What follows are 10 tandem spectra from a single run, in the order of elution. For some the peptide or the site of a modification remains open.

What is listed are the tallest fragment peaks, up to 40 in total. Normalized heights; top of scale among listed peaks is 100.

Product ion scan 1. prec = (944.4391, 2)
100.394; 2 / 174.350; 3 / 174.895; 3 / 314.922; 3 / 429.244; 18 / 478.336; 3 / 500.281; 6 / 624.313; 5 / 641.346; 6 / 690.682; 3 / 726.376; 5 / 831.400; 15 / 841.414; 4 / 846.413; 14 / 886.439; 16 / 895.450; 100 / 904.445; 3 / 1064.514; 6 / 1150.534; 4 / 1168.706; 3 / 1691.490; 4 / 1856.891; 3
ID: RRVNDAEPGS[Phospho]PEAPQGK
Assignment confidence: 0.90
Could also be: n/a
Modifications: phosphorylation on S10; From protein: ATP-dependent RNA helicase DDX51 (DDX51, Q8N8A6); Taxon: Homo sapiens; Order taken from the database: R1-D5, A6-S10, P11-E12, P14-K17
Marked peaks: y4 (429.24), y5 (500.28), b5-17 (624.31), b5 (641.35), y7 (726.38), precursor-98^2+ (895.45), b10-98 (1064.51)

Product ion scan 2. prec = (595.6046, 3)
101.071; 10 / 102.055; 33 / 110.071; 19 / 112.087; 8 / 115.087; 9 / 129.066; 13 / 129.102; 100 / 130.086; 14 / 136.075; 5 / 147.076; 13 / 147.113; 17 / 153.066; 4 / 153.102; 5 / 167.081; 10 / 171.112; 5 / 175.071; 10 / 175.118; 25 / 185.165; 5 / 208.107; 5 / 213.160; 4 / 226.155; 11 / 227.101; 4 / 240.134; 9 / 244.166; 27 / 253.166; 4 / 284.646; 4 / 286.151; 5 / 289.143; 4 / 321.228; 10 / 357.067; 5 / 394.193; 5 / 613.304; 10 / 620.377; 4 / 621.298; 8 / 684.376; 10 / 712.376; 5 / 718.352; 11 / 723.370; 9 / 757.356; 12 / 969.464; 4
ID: RPGNSTVTSS[Phospho]PPVT[Phospho]PK
Assignment confidence: 0.75
Could also be: RPGNSTVTS[Phospho]SPPVT[Phospho]PK (0.10); RPGNSTVT[Phospho]SSPPVT[Phospho]PK (0.05)
From protein: Treslin (TICRR, Q7Z2Z1); Taxon: Homo sapiens
Marked peaks (first sequence): immonium R-17 (112.09), y1-18 (129.10), y1-17 (130.09), y1 (147.11), y2-18 (226.16), y2 (244.17), y7-98^2+ (394.19), b6 (613.30), y6-98 (620.38), y5 (621.30), a7 (684.38), b7 (712.38), y6 (718.35), b10-98 (969.46)

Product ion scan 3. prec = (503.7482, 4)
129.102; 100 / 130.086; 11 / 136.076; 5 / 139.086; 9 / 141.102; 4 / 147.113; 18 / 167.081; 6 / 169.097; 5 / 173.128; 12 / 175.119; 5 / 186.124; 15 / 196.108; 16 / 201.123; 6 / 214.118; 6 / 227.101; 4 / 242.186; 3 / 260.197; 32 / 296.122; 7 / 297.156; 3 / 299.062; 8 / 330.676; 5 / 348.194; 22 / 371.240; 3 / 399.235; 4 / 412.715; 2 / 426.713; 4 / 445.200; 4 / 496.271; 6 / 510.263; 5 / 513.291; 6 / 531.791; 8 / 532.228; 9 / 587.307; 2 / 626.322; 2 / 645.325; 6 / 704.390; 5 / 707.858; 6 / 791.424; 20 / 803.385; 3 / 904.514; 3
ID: GKGGVTGS[Phospho]PEASISGSKGDLK
Assignment confidence: 0.98
Could also be: n/a
Modifications: phosphorylation on S8; From protein: Neuroblast differentiation-associated protein AHNAK (AHNAK, Q09666); Taxon: Homo sapiens; Order taken from the database: G1-K2, G3-V5, T6-E10, G15-D19
Marked peaks: y1-18 (129.10), y1-17 (130.09), y1 (147.11), b2-17 (169.10), b2 (186.12), GGV internal (214.12), y2-18 (242.19), y2 (260.20), a5 (371.24), b5 (399.24), b10-98^2+ (426.71), y10^2+ (496.27), y11^2+ (531.79), y12-18^2+ (587.31), b8-98 (626.32), y7 (704.39), y15-98^2+ (707.86), y8 (791.42), y9 (904.51)

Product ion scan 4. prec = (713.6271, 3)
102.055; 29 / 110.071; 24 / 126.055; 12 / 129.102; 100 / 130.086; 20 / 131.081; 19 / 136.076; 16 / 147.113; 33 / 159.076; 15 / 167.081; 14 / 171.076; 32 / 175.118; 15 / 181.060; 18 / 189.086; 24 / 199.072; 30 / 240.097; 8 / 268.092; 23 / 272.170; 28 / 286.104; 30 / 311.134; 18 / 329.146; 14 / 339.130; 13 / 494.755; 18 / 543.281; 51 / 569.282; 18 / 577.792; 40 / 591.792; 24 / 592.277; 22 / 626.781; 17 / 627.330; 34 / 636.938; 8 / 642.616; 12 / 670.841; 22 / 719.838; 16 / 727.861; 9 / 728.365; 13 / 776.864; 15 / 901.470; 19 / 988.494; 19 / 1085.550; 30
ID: ESSANNSVS[Phospho]PS[Phospho]ESLRASEK
Assignment confidence: 0.35
Could also be: ESSANNSVS[Phospho]PSES[Phospho]LRASEK (0.30); ESSANNSVS[Phospho]PSESLRAS[Phospho]EK (0.20)
From protein: Transducin-like enhancer protein 3 (TLE3, Q04726); Taxon: Homo sapiens
Marked peaks (first sequence): a1 (102.06), y1-18 (129.10), y1-17 (130.09), SA-28 internal (131.08), y1 (147.11), SA internal (159.08), a2 (189.09), b2-18 (199.07), b3-18 (286.10), y9-98^2+ (494.76), y10-98^2+ (543.28), y10^2+ (592.28), y11-98^2+ (626.78), y13-98^2+ (719.84), y14-98^2+ (776.86), y8-18 (901.47), y9-98 (988.49), y10-98 (1085.55)

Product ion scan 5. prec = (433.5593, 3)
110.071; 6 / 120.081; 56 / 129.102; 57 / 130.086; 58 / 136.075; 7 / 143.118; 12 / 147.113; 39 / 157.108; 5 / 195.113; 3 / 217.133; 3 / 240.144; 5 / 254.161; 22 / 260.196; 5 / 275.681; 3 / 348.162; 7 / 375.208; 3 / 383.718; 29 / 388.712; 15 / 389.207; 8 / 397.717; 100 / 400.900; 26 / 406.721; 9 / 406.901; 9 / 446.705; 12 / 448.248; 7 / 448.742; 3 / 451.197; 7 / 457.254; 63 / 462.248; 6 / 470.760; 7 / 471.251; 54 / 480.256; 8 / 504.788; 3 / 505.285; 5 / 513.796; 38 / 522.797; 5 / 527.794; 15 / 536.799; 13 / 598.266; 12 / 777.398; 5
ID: RPS[Phospho]RVSEFLK
Assignment confidence: 0.75
Could also be: RPSRVS[Phospho]EFLK (0.25)
From protein: G protein-regulated inducer of neurite outgrowth 3 (GPRIN3, Q6ZVF9); Taxon: Homo sapiens
Marked peaks (first sequence): immonium F (120.08), y1-18 (129.10), y1-17 (130.09), y1 (147.11), b4-98^2+ (240.14), b2 (254.16), y2 (260.20), b7-98^2+ (397.72), precursor-98^3+ (400.90), b7^2+ (446.71), b8-98^2+ (471.25), y9-98^2+ (522.80), b9-98^2+ (527.79)

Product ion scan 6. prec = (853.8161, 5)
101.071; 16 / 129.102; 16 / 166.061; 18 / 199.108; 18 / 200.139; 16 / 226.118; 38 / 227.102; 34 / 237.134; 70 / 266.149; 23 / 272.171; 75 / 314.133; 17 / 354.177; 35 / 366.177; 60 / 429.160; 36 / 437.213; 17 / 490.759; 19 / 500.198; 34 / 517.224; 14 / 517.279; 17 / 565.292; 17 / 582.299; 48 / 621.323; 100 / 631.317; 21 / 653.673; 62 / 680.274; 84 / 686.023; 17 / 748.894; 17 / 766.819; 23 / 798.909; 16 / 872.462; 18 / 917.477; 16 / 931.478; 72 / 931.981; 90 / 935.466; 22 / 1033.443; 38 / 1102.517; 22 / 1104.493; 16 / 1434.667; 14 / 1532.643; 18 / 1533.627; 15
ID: VHEPPREDAAPTKPAPPAPPPPQNLQPESDAPQQPGSS[Phospho]PR
Assignment confidence: 0.80
Could also be: VHEPPREDAAPTKPAPPAPPPPQNLQPESDAPQQPGS[Phospho]SPR (0.10)
From protein: Nuclear receptor corepressor 2 (NCOR2, Q9Y618); Taxon: Homo sapiens
Marked peaks (first sequence): immonium Q (101.07), PT internal (199.11), PQ internal (226.12), EP internal (227.10), b2 (237.13), PAP internal (266.15), y2 (272.17), PES internal (314.13), PQQ internal (354.18), b3 (366.18), PESD internal (429.16), PPQN internal (437.21), PESDA internal (500.20), y9^2+ (517.22), PPPPQ internal (517.28), b16^3+ (565.29), y6-98 (582.30), b18^3+ (621.32), PPPPQN internal (631.32), b19^3+ (653.67), y6 (680.27), b20^3+ (686.02), y14^2+ (766.82), b15^2+ (798.91), b18^2+ (931.48), b18^2+ 13C (931.98), y9-98 (935.47), y9 (1033.44), b10 (1102.52), y14-98 (1434.67), y14 (1532.64)

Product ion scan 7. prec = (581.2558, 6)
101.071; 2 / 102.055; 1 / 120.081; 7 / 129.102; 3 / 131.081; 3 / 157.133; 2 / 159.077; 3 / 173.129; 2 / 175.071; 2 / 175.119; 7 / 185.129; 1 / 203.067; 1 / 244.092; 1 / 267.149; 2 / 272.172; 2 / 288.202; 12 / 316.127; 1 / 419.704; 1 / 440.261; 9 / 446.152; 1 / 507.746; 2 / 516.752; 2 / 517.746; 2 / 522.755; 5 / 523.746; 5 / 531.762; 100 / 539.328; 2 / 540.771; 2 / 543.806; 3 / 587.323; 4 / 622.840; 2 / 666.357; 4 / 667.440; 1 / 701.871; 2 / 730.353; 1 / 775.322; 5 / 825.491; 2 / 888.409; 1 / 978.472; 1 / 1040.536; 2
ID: DSQDAS[Phospho]AEQSDHDDEVASLASASGGFGTKVPAPR
Assignment confidence: 0.30
Could also be: DSQDASAEQSDHDDEVAS[Phospho]LASASGGFGTKVPAPR (0.30); DSQDASAEQS[Phospho]DHDDEVASLASASGGFGTKVPAPR (0.25)
From protein: Enhancer of mRNA-decapping protein 4 (EDC4, Q6P2E9); Taxon: Homo sapiens
Marked peaks (first sequence): immonium Q (101.07), immonium E (102.06), immonium F (120.08), a2 (175.07), y1 (175.12), b2 (203.07), y2 (272.17), y4 (440.26), b4 (446.15), y5 (539.33), y11^2+ (543.81), y12^2+ (587.32), y13^2+ (622.84), y14^2+ (666.36), y15^2+ (701.87), y8 (825.49)

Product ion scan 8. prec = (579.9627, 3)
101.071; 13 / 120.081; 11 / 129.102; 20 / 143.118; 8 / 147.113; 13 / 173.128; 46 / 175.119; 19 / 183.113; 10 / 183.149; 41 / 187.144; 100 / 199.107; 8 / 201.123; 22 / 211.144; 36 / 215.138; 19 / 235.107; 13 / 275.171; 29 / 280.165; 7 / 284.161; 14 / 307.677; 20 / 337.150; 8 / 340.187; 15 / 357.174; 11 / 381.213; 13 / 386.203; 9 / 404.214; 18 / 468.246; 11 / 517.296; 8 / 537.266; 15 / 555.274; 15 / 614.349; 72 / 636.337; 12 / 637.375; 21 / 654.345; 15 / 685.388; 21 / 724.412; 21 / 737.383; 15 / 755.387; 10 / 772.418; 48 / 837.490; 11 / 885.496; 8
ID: SLSS[Phospho]PTVTLSAPLEGAK
Assignment confidence: 0.65
Could also be: SLS[Phospho]SPTVTLSAPLEGAK (0.15); SLSSPT[Phospho]VTLSAPLEGAK (0.10); S[Phospho]LSSPTVTLSAPLEGAK (0.05)
From protein: E3 ubiquitin-protein ligase NEDD4-like (NEDD4L, Q96PU5); Taxon: Homo sapiens
Marked peaks (first sequence): y1-18 (129.10), y1 (147.11), a2 (173.13), b2-18 (183.11), PL-28 internal (183.15), TL-28 internal (187.14), PT internal (199.11), b2 (201.12), PL internal (211.14), TL internal (215.14), y3 (275.17), y6^2+ (307.68), PLE internal (340.19), b4-98 (357.17), y4-18 (386.20), y4 (404.21), PLEGA internal (468.25), y5 (517.30), b6-98 (555.27), y6 (614.35), b7-98 (654.35), y7 (685.39), b8-98 (755.39), y8 (772.42), y9 (885.50)

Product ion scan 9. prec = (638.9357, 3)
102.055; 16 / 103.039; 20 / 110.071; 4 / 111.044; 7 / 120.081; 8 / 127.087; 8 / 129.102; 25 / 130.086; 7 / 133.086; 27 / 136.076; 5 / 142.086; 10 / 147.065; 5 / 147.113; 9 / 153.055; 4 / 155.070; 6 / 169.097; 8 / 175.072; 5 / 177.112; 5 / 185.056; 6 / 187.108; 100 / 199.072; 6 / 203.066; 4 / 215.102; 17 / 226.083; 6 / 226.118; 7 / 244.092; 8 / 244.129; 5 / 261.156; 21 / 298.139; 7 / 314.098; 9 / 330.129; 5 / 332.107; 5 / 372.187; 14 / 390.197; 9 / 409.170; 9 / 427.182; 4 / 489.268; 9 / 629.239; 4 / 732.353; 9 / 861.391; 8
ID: DVDSEIS[Phospho]DLENEVENK
Assignment confidence: 0.65
Could also be: DVDS[Phospho]EISDLENEVENK (0.35)
From protein: Structural maintenance of chromosomes protein 6 (SMC6, Q96SB8); Taxon: Homo sapiens
Marked peaks (first sequence): immonium E (102.06), y1-18 (129.10), y1-17 (130.09), y1 (147.11), DS-28 internal (175.07), DS-18 internal (185.06), a2 (187.11), DS internal (203.07), b2 (215.10), EN-18 internal (226.08), EN internal (244.09), y2-17 (244.13), y2 (261.16), DSE-18 internal (314.10), b3 (330.13), DSE internal (332.11), y3-18 (372.19), y3 (390.20), y4 (489.27), y6 (732.35), y7 (861.39)

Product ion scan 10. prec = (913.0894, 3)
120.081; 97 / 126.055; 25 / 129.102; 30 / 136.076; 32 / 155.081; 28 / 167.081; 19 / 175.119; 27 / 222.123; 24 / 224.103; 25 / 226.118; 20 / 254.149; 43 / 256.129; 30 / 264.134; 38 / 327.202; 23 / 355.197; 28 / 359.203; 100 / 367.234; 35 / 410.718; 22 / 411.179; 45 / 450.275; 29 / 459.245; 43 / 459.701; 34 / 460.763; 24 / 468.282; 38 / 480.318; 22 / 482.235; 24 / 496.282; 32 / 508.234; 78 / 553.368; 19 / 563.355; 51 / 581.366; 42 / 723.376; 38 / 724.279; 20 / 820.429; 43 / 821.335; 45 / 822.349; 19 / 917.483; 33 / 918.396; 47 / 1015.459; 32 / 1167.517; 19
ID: TPGVLLPGAGGAAGFGMTS[Phospho]PPPPTS[Phospho]PSR
Assignment confidence: 0.50
Could also be: TPGVLLPGAGGAAGFGMT[Phospho]SPPPPTS[Phospho]PSR (0.25); TPGVLLPGAGGAAGFGMTS[Phospho]PPPPT[Phospho]SPSR (0.05)
Marked peaks (first sequence): immonium F (120.08), PG internal (155.08), y1 (175.12), PGA internal (226.12), PGV internal (254.15), b3 (256.13), a4 (327.20), b4 (355.20), y3 (359.20), PGVL internal (367.23), y8-98^2+ (410.72), y7^2+ (411.18), b5-18 (450.28), y9-98^2+ (459.25), b5 (468.28), PGVLL internal (480.32), y9^2+ (508.23), a6 (553.37), b6-18 (563.36), b6 (581.37), y7-98 (723.38), y8-98 (820.43), y9-98 (917.48), y9 (1015.46)

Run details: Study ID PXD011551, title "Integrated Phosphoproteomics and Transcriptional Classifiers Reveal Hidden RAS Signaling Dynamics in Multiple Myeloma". Species of origin: Homo sapiens. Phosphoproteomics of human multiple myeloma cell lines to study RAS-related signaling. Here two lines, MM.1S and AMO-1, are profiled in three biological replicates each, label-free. Experimental condition: health: multiple myeloma; strain: AMO-1; extract: phosphopeptide enrichment (Fe3+-IMAC). enzyme=trypsin. Instrument used: Q Exactive Plus. Fragmentation used: HCD.